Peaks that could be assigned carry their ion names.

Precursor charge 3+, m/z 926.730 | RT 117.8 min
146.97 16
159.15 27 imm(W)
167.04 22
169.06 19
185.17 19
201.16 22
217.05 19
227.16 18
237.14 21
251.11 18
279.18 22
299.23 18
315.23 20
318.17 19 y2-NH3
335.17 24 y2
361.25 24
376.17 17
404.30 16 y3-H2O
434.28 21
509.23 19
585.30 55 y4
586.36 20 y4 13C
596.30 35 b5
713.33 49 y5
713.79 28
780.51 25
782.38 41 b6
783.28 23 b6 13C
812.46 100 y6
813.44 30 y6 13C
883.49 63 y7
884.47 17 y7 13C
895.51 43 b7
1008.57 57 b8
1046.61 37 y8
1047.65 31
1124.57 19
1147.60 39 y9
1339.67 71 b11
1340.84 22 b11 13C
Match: GNDDH[Carbamidomethyl]WIIDTDYETYAVQYSC[Carbamidomethyl]R
Probability: 0.35
Also possible: [Carbamidomethyl]-GNDDHWIIDTDYETYAVQYSC[Carbamidomethyl]R - 0.20; GND[Carbamidomethyl]DHWIIDTDYETYAVQYSC[Carbamidomethyl]R - 0.05; GNDD[Carbamidomethyl]HWIIDTDYETYAVQYSC[Carbamidomethyl]R - 0.05
Neutral mass: 2777.168 Da

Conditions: Enzyme used for proteolysis: trypsin. Note that fragmentation was by HCD. Low-resolution MS/MS; allow 0.5 m/z on fragment masses.